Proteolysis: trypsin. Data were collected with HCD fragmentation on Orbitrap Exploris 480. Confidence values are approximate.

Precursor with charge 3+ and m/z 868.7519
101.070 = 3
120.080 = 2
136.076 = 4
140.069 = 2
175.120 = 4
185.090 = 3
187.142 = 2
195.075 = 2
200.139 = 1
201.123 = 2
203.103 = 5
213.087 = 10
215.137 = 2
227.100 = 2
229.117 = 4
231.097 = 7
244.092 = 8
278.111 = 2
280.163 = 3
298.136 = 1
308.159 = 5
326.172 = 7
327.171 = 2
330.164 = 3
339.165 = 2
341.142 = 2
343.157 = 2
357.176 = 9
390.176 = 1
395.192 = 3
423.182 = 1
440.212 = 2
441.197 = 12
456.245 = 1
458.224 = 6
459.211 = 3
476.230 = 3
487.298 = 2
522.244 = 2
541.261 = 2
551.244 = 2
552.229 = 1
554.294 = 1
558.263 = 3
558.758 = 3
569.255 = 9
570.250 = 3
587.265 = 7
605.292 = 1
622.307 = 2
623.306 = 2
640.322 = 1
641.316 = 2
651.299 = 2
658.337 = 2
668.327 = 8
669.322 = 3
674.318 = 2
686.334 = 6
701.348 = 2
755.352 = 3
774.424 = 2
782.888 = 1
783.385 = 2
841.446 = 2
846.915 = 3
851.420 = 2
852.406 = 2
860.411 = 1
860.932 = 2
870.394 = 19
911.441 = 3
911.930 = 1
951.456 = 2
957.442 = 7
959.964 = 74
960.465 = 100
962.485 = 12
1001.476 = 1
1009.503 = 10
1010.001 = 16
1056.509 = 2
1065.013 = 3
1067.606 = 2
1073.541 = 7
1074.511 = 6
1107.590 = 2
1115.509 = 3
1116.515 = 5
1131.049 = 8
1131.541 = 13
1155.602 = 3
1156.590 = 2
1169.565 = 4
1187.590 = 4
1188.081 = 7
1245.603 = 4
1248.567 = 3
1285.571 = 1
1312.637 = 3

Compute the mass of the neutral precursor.
2603.234 Da, where the mass equals 3 times (m/z − 1.00728).

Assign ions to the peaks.
y1 175.120; y5 487.298; y7 774.424; y9 962.485; y12 1245.603; y12^2 623.306; y13^2 701.348; y14^2 782.888; y15^2 846.915; y16^2 911.441; y17^2 959.964; y18^2 1009.503; y19^2 1073.541; y20^2 1131.049; y21^2 1187.590; b2 231.097; b4 459.211; b5 587.265; b6 686.334; b7 783.385; y11-17 1131.541; y17-17^2 951.456; y19-17^2 1065.013; b2-18 213.087; b3-18 326.172; b4-18 441.197; b5-18 569.255; b5-17 570.250; b6-18 668.327; a2 203.103; a6 658.337; int TL-28 187.142; int LD-28 201.123; int TL 215.137; int PE 227.100; int LD 229.117; int DQ 244.092; int TLD 330.164; int PADG 341.142; int LDQ 357.176; int DQVP 440.212; int LDQV 456.245; int TLDQ 458.224; imm. Q 101.070; imm. Y 136.076; y17^2+i 960.465; y18^2+i 1010.001

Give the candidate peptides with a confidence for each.
ETLDQVPEQYRPADGMWTGIAAR
P(correct): 99%

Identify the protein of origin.
Iron(III)-binding periplasmic protein (fbpA, Q1MAH1, Rhizobium johnstonii), residues 110 to 132.

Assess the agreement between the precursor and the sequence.
We calculate m/z 868.7552, so the error is -3.8 ppm.

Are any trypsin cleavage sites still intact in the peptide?
No.